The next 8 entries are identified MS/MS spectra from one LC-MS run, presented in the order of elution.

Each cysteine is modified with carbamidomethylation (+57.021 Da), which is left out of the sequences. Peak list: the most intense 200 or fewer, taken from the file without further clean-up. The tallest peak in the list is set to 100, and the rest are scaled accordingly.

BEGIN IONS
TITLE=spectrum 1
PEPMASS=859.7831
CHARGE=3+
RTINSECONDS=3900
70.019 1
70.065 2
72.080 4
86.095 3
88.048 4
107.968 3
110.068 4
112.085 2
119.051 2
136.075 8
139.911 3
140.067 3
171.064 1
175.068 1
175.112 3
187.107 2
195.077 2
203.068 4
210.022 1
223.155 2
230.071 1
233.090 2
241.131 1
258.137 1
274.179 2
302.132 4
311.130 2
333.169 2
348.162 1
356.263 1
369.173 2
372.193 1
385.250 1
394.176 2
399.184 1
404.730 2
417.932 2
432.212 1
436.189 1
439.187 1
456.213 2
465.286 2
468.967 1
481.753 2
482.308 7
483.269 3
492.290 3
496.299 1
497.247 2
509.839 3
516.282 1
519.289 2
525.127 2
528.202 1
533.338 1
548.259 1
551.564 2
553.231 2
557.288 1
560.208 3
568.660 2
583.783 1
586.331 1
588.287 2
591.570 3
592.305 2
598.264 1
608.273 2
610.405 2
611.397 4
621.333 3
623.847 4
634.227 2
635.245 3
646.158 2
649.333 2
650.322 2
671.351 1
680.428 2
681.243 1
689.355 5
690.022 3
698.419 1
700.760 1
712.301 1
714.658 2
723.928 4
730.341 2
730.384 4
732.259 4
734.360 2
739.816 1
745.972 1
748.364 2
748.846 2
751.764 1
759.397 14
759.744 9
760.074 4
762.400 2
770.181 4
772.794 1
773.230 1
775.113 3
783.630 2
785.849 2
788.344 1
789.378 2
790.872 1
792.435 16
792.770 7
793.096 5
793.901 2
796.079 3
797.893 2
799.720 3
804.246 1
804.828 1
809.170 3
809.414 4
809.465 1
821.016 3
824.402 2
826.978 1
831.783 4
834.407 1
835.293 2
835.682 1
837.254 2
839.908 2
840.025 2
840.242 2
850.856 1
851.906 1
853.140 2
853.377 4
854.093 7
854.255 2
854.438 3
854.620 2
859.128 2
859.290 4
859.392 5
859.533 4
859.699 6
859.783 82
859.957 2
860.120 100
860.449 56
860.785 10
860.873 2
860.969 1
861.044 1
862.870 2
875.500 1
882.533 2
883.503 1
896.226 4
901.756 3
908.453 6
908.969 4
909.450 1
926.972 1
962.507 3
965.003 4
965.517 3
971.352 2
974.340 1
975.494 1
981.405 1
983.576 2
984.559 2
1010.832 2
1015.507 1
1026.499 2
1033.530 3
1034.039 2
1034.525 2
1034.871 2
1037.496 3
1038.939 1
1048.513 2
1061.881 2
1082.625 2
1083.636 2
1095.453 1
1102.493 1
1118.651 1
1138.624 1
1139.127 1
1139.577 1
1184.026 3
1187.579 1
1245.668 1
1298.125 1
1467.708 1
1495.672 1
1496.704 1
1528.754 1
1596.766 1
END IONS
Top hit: SDVPIHIAEPDASYVTGQSKPPIR [fairly high]
Marked peaks:
385.250	y3
482.308	y4
610.405	y5
882.533	y8
983.576	y9
492.290	y9²⁺
1082.625	y10
908.453	y17²⁺
965.003	y18²⁺
1033.530	y19²⁺
1138.624	y21²⁺
792.435	y22³⁺
1245.668	y23²⁺
203.068	b2
302.132	b3
399.184	b4
649.333	b6
962.507	b9
481.753	b9²⁺
748.364	b14²⁺
797.893	b15²⁺
1048.513	b20²⁺
465.286	y4-NH3
404.730	y7-NH3²⁺
621.333	a6
854.093	precursor-NH3³⁺
859.783	precursor³⁺
70.065	immonium P
72.080	immonium V
86.095	immonium L/I
136.075	immonium Y
792.770	y22³⁺+i
860.120	precursor³⁺+i
860.449	precursor³⁺+2i
860.785	precursor³⁺+3i
1034.039	y19²⁺+i
1083.636	y10+i
1139.127	y21²⁺+i

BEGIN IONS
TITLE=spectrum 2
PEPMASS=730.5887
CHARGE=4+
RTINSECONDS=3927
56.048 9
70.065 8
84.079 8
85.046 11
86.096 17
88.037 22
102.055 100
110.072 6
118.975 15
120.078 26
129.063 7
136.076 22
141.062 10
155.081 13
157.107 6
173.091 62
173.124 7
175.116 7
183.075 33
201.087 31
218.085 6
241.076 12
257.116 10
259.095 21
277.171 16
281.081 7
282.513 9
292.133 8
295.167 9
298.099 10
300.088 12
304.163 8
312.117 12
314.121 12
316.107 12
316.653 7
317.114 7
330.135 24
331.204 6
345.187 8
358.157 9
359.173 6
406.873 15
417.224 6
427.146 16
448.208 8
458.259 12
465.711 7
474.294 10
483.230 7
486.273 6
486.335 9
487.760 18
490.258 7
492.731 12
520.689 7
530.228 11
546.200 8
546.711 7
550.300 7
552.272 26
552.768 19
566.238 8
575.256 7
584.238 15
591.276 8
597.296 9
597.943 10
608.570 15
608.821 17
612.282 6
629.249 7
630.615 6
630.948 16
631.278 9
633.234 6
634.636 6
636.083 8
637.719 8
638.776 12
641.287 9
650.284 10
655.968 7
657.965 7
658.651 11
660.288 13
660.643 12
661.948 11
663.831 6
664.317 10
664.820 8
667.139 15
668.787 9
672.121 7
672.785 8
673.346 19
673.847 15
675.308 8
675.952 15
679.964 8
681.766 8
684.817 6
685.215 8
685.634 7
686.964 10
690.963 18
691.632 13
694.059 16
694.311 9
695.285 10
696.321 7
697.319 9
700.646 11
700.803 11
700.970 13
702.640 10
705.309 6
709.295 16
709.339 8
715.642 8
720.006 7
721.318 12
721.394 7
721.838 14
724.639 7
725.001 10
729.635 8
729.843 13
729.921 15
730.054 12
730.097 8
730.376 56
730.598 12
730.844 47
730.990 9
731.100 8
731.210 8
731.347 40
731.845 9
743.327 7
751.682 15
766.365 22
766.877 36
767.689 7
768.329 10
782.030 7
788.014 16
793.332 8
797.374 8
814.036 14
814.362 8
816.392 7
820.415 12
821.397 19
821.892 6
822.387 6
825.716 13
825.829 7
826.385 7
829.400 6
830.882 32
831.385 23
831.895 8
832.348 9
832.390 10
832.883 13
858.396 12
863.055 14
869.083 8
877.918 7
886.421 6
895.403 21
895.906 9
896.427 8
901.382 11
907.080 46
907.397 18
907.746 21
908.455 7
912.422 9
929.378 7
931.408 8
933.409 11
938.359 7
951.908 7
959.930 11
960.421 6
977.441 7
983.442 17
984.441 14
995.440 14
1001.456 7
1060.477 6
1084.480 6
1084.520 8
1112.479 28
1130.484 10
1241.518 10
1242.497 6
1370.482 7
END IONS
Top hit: EADEIRSEAEEEADELESERLQEGR [fairly high]
Marked peaks:
175.116	y1
487.760	y8²⁺
552.272	y9²⁺
608.821	y10²⁺
673.346	y11²⁺
766.365	y13²⁺
830.882	y14²⁺
895.403	y15²⁺
959.930	y16²⁺
995.440	y17²⁺
788.014	y20³⁺
825.716	y21³⁺
907.080	y23³⁺
201.087	b2
316.107	b3
465.711	b8²⁺
1001.456	b9
1130.484	b10
157.107	y1-H2O
664.317	y11-H2O²⁺
721.838	y12-H2O²⁺
183.075	b2-H2O
298.099	b3-H2O
427.146	b4-H2O
696.321	b6-H2O
697.319	b6-NH3
912.422	b8-H2O
983.442	b9-H2O
1112.479	b10-H2O
1241.518	b11-H2O
1242.497	b11-NH3
721.318	b13-H2O²⁺
102.055	a1
173.091	a2
358.157	int(DEI)
86.096	immonium L/I
88.037	immonium D
552.768	y9²⁺+i
664.820	y11-H2O²⁺+i
673.847	y11²⁺+i
831.385	y14²⁺+i
895.906	y15²⁺+i
984.441	b9-H2O+i

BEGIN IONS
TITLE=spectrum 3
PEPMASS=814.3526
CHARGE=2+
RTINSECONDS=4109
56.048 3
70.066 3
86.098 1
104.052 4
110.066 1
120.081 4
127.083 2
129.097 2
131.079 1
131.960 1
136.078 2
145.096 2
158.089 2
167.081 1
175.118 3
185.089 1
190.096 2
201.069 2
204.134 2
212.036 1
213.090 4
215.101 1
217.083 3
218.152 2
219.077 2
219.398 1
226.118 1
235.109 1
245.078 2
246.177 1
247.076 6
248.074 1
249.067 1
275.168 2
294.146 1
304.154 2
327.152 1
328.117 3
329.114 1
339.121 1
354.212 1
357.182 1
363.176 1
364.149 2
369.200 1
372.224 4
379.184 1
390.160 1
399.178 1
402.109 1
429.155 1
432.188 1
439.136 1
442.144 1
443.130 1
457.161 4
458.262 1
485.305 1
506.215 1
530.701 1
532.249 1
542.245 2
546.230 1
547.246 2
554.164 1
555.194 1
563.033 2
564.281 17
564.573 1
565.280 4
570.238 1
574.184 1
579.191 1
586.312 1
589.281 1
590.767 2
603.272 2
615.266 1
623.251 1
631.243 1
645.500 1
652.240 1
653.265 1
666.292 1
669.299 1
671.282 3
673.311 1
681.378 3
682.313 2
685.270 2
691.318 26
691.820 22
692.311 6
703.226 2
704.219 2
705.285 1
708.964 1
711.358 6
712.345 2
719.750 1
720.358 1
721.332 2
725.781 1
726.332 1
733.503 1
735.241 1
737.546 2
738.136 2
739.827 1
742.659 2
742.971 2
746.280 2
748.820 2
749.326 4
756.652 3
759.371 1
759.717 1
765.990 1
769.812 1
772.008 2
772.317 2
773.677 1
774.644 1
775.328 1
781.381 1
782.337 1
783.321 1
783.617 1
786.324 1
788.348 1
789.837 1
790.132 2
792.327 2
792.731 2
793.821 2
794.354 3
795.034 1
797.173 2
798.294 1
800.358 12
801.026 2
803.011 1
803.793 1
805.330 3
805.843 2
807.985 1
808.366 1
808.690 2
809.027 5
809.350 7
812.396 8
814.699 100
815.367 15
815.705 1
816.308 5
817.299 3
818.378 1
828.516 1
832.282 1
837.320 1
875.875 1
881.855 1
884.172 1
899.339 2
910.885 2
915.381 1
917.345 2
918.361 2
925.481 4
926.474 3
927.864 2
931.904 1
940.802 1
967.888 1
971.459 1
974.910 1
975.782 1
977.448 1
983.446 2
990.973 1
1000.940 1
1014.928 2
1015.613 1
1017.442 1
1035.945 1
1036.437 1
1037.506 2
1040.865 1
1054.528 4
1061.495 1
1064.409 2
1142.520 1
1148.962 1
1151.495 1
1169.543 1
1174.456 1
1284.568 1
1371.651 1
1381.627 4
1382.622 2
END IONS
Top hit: MDPDDELTFPYER [high]
Marked peaks:
175.118	y1
564.281	y4
711.358	y5
812.396	y6
925.481	y7
1054.528	y8
1169.543	y9
1284.568	y10
1381.627	y11
691.318	y11²⁺
748.820	y12²⁺
247.076	b2
574.184	b5
703.226	b6
816.308	b7
917.345	b8
1064.409	b9
547.246	y4-NH3
1037.506	y8-NH3
682.313	y11-H2O²⁺
739.827	y12-H2O²⁺
798.294	b7-H2O
899.339	b8-H2O
219.077	a2
1036.437	a9
805.330	precursor-H2O²⁺
805.843	precursor-NH3²⁺
217.083	int(DE-CO)
245.078	int(DE)
328.117	int(DPD)
457.161	int(PDDE)
570.238	int(PDDEL)
70.066	immonium P
86.098	immonium L/I
104.052	immonium M
120.081	immonium F
136.078	immonium Y
565.280	y4+i
691.820	y11²⁺+i
1382.622	y11+i

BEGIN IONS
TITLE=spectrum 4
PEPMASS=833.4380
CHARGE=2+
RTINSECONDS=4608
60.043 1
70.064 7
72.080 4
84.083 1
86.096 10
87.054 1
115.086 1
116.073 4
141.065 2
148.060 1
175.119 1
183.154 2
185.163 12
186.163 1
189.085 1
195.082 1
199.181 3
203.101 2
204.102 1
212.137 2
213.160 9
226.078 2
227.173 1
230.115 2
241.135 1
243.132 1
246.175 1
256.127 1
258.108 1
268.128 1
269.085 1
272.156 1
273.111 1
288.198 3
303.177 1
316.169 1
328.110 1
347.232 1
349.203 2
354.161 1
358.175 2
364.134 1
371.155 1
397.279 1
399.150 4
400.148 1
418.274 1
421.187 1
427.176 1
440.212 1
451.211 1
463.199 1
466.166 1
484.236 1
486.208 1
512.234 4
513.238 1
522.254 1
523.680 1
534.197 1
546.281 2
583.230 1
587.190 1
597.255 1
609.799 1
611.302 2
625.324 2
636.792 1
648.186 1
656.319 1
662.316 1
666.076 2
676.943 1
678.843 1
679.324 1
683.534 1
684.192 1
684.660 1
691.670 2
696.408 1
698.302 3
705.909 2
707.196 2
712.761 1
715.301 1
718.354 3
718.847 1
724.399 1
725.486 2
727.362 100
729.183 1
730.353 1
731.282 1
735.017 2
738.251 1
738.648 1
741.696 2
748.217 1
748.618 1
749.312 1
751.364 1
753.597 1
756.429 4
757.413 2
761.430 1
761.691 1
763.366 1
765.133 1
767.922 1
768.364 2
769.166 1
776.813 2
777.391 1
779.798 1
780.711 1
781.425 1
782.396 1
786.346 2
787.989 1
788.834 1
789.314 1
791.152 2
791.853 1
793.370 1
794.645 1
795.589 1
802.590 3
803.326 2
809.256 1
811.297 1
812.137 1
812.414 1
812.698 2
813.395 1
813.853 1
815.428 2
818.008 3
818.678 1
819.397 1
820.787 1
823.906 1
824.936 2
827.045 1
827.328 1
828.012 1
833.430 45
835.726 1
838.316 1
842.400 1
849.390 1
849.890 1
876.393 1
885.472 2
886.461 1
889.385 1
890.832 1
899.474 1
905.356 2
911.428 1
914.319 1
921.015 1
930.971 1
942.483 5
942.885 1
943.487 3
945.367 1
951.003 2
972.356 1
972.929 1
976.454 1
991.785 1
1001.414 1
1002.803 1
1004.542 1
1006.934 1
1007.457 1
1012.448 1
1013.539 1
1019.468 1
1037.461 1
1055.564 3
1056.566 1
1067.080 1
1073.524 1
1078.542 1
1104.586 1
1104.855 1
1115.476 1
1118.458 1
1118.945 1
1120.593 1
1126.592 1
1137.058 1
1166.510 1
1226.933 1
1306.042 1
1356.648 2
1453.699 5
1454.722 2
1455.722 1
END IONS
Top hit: IVPDDALGEPLEEIR [high]
Marked peaks:
175.119	y1
288.198	y2
546.281	y4
756.429	y6
885.472	y7
942.483	y8
1055.564	y9
1126.592	y10
1356.648	y12
678.843	y12²⁺
1453.699	y13
727.362	y13²⁺
213.160	b2
611.302	b6
724.399	b7
1120.593	b11
718.354	y13-H2O²⁺
718.847	y13-NH3²⁺
522.254	b5-H2O
185.163	a2
824.936	precursor-NH3²⁺
243.132	int(LE)
399.150	int(PDDA)
512.234	int(PDDAL)
70.064	immonium P
72.080	immonium V
86.096	immonium L/I
513.238	int(PDDAL)+i
943.487	y8+i
1056.566	y9+i

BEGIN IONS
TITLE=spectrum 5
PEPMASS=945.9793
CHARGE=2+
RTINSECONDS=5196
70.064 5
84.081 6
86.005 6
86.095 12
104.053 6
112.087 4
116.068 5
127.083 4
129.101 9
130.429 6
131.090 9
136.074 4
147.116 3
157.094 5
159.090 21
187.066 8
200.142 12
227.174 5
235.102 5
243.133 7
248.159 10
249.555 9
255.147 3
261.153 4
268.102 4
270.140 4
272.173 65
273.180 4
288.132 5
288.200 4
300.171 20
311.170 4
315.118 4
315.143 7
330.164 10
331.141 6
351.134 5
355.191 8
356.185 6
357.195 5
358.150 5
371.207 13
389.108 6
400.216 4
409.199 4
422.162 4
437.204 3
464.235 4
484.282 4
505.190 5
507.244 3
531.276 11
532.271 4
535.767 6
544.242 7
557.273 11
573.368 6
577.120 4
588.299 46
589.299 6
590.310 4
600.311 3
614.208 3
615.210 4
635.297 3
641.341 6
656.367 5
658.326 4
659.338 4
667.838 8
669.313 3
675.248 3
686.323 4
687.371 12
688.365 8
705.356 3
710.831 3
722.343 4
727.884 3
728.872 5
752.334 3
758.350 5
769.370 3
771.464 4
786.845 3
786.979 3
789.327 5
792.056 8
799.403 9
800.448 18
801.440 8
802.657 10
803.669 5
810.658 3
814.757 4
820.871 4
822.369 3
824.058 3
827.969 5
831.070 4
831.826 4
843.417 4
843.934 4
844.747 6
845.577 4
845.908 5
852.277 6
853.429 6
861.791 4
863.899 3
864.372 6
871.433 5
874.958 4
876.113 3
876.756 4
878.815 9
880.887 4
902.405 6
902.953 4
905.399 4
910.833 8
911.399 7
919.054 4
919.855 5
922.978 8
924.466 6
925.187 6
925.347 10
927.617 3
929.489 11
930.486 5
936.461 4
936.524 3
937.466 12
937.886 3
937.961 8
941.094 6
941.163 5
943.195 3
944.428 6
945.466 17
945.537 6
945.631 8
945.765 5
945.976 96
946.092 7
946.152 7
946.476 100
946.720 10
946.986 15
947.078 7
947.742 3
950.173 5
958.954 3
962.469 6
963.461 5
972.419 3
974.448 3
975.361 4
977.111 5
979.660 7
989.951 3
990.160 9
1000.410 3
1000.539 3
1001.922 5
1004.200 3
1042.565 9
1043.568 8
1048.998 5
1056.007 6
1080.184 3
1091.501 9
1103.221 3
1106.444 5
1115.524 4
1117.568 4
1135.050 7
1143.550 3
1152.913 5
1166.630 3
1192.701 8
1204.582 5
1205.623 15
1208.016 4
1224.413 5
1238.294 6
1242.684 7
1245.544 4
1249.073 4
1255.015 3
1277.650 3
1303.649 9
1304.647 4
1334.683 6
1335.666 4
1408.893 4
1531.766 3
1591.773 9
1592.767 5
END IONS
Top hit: WLAGEEYLEIVGPEGTK [high]
Marked peaks:
248.159	y2
531.276	y5
588.299	y6
687.371	y7
800.448	y8
929.489	y9
1042.565	y10
1205.623	y11
1334.683	y12
667.838	y12²⁺
1591.773	y15
300.171	b2
371.207	b3
557.273	b5
686.323	b6
962.469	b8
1091.501	b9
1204.582	b10
1303.649	b11
129.101	y1-H2O
659.338	y12-NH3²⁺
843.934	y16-H2O²⁺
272.173	a2
937.466	precursor-NH3²⁺
945.976	precursor²⁺
243.133	int(LE)
70.064	immonium P
84.081	immonium K-NH3
86.095	immonium L/I
136.074	immonium Y
159.090	immonium W
589.299	y6+i
930.486	y9+i
937.961	precursor-NH3²⁺+i
946.476	precursor²⁺+i
946.986	precursor²⁺+2i
1043.568	y10+i
1304.647	b11+i
1592.767	y15+i

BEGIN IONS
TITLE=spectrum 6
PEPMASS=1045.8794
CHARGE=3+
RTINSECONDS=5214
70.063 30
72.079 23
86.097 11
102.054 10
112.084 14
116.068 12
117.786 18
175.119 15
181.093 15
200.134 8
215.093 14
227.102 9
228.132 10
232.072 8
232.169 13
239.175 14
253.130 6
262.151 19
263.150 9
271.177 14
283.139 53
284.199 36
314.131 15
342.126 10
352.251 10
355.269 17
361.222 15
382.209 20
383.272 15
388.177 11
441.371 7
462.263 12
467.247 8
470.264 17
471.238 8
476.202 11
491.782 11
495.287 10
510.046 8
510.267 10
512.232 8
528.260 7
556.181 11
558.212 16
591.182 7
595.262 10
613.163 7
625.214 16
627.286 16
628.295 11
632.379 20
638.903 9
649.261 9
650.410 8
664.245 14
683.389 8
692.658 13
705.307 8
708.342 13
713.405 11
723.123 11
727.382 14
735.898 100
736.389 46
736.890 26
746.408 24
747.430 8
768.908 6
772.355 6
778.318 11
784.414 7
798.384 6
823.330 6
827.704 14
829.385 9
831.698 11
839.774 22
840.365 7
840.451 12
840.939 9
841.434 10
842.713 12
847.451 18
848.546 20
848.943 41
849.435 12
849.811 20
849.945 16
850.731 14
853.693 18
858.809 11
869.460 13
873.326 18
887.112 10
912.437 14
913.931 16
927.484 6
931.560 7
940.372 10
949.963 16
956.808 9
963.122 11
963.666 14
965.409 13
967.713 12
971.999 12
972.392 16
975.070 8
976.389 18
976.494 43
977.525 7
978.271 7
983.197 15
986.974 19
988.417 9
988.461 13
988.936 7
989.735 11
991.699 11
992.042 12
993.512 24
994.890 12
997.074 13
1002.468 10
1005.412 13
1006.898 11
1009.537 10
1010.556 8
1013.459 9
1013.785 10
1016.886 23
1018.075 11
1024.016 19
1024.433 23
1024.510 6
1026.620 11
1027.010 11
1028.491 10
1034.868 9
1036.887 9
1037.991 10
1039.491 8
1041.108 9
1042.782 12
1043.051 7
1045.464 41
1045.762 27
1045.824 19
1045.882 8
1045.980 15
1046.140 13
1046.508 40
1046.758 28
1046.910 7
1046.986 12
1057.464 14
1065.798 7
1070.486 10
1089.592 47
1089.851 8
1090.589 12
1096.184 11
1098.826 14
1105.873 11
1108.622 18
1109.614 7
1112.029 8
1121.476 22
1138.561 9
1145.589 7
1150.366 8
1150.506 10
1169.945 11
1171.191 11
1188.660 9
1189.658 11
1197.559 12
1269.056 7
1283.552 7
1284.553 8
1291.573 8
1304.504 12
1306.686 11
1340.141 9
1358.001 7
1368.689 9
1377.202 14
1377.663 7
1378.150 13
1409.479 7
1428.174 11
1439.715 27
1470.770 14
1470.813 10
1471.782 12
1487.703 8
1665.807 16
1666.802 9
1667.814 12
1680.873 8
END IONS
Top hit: IAVVPTGEELVESDPEPGQVIETNGLTVSR [high]
Marked peaks:
175.119	y1
262.151	y2
361.222	y3
462.263	y4
632.379	y6
746.408	y7
847.451	y8
976.494	y9
1089.592	y10
1188.660	y11
1470.770	y14
735.898	y14²⁺
848.943	y16²⁺
949.963	y18²⁺
1377.202	y26²⁺
284.199	b3
383.272	b4
1009.537	b10
1108.622	b11
1439.715	b14
1665.807	b16
727.382	y14-NH3²⁺
1306.686	b13-H2O
355.269	a4
283.139	int(PGQ)
342.126	int(DPE)
382.209	int(PGQV)
70.063	immonium P
72.079	immonium V
86.097	immonium L/I
102.054	immonium E
1090.589	y10+i
1189.658	y11+i
1471.782	y14+i
1666.802	b16+i
1667.814	b16+2i

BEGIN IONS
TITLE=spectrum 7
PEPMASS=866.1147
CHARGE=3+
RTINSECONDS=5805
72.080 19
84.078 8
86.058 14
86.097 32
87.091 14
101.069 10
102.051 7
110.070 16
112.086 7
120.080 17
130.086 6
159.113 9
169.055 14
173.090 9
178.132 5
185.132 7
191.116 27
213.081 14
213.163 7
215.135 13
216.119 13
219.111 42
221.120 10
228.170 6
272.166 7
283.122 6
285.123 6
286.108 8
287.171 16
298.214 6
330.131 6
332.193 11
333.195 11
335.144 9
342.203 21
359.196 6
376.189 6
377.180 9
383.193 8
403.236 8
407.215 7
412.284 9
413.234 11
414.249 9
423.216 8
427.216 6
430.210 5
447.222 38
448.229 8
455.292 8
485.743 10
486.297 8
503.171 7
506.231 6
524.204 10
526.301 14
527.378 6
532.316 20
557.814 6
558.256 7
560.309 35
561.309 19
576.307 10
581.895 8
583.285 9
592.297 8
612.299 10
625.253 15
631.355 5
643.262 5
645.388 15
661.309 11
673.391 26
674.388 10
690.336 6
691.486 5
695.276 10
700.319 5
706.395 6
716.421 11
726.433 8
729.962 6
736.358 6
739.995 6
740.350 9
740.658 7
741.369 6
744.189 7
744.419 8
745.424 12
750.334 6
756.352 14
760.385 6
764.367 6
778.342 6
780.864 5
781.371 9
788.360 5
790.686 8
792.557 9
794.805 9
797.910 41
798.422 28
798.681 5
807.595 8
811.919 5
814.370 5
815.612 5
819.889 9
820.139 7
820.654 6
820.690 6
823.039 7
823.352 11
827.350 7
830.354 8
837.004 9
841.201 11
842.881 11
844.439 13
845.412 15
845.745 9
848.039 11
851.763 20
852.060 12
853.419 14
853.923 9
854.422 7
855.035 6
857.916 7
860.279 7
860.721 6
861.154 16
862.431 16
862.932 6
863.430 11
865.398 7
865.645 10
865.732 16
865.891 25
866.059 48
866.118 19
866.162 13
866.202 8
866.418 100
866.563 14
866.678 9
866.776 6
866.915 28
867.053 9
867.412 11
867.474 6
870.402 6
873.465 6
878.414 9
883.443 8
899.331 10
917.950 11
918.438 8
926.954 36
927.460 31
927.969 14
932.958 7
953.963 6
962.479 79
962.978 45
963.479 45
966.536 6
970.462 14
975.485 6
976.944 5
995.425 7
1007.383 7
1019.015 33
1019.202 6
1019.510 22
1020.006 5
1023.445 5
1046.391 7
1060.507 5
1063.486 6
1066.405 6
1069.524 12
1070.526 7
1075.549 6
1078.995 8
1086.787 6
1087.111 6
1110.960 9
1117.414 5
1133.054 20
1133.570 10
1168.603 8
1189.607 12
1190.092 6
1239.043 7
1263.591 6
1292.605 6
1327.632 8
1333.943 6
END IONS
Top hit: AFLDLLAEEPDTLVVTNHGESVAR [fairly high]
Marked peaks:
970.462	y9
485.743	y9²⁺
1069.524	y10
1168.603	y11
797.910	y15²⁺
862.431	y16²⁺
926.954	y17²⁺
962.479	y18²⁺
1019.015	y19²⁺
1075.549	y20²⁺
1133.054	y21²⁺
1189.607	y22²⁺
219.111	b2
332.193	b3
447.222	b4
560.309	b5
673.391	b6
744.419	b7
873.465	b8
414.249	y4-H2O
853.419	y16-H2O²⁺
917.950	y17-H2O²⁺
918.438	y17-NH3²⁺
953.963	y18-NH3²⁺
191.116	a2
330.131	int(AEE)
342.203	int(LDL)
427.216	int(PDTL)
72.080	immonium V
86.097	immonium L/I
110.070	immonium H
112.086	immonium R-NH3
120.080	immonium F
448.229	b4+i
561.309	b5+i
853.923	y16-H2O²⁺+i
854.422	y16-H2O²⁺+2i
862.932	y16²⁺+i
927.460	y17²⁺+i
927.969	y17²⁺+2i
962.978	y18²⁺+i
963.479	y18²⁺+2i
1019.510	y19²⁺+i
1020.006	y19²⁺+2i
1070.526	y10+i

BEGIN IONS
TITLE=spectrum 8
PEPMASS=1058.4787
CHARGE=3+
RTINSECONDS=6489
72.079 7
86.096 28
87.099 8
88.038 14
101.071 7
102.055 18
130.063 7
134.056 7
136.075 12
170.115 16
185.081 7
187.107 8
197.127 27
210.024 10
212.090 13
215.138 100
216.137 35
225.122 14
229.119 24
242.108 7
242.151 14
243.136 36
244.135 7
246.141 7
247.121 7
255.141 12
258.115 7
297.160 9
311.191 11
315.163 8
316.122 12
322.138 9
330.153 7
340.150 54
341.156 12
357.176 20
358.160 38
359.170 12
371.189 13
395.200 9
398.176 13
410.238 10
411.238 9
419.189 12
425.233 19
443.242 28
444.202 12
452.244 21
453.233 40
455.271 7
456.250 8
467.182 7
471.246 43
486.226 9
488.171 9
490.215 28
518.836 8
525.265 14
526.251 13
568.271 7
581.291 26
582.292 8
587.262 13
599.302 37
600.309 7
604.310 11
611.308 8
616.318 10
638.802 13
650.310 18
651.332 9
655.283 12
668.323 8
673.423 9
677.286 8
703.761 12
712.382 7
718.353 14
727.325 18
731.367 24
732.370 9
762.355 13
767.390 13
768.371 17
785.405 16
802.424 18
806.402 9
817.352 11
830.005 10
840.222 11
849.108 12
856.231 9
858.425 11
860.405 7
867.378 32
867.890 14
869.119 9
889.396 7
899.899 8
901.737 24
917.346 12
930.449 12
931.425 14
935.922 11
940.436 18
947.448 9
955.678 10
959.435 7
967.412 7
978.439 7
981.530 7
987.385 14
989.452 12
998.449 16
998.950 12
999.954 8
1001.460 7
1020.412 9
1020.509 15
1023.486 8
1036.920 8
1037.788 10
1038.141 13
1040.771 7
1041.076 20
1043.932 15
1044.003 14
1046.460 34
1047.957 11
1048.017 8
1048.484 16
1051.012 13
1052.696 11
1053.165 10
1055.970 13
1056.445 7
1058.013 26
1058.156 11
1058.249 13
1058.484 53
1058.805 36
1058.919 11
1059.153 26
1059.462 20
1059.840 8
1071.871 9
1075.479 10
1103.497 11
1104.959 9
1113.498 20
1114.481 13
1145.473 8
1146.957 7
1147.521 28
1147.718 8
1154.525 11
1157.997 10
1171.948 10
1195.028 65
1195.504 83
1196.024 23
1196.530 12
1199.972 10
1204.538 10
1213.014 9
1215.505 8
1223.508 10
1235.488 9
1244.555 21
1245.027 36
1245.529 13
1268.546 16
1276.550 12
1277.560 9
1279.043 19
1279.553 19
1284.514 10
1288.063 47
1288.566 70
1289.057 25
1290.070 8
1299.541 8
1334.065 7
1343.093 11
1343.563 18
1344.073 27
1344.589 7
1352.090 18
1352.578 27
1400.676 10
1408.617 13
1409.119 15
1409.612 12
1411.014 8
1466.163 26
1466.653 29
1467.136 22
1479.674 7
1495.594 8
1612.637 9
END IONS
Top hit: EIDLQSVYDDYVRDWETGEEGALAEDR [high]
Marked peaks:
419.189	y3
731.367	y7
860.405	y8
989.452	y9
1046.460	y10
1147.521	y11
1276.550	y12
867.378	y15²⁺
998.449	y17²⁺
1055.970	y18²⁺
1113.498	y19²⁺
1195.028	y20²⁺
1244.555	y21²⁺
1288.063	y22²⁺
1352.090	y23²⁺
1408.617	y24²⁺
1466.163	y25²⁺
243.136	b2
358.160	b3
471.246	b4
599.302	b5
785.405	b7
357.176	y7-H2O²⁺
486.226	y9-H2O²⁺
1104.959	y19-NH3²⁺
1279.043	y22-H2O²⁺
1343.093	y23-H2O²⁺
1343.563	y23-NH3²⁺
225.122	b2-H2O
340.150	b3-H2O
453.233	b4-H2O
581.291	b5-H2O
668.323	b6-H2O
767.390	b7-H2O
768.371	b7-NH3
930.449	b8-H2O
931.425	b8-NH3
940.436	b15-H2O²⁺
1213.014	b20-H2O²⁺
1334.065	b23-NH3²⁺
102.055	a1
215.138	a2
187.107	int(SV)
229.119	int(ID)
242.151	int(LQ)
315.163	int(QSV)
371.189	int(EGAL)
72.079	immonium V
86.096	immonium L/I
88.038	immonium D
101.071	immonium Q
136.075	immonium Y
341.156	b3-H2O+i
582.292	b5-H2O+i
600.309	b5+i
732.370	y7+i
998.950	y17²⁺+i
1277.560	y12+i
1279.553	y22-H2O²⁺+i
1288.566	y22²⁺+i
1289.057	y22²⁺+2i
1344.073	y23-NH3²⁺+i
1409.119	y24²⁺+i
1409.612	y24²⁺+2i
1466.653	y25²⁺+i

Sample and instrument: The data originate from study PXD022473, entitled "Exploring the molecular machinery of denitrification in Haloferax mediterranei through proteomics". Sample: Haloferax mediterranei ATCC 33500. Experimental condition: strain: R-4 (ATCC 33500); material: membrane fraction (detergent micelles); genotype: wild type; treatment: anaerobic with 50 mM nitrate (denitrifying); time: 6 days anaerobic incubation; medium: 20% salt water with 0.5% yeast extract; extract: Triton X-100 solubilised membrane proteins; method: reversed-phase peptide LC, positive ESI QTOF, Auto MS/MS. Digested with trypsin. Fragmentation method: CID.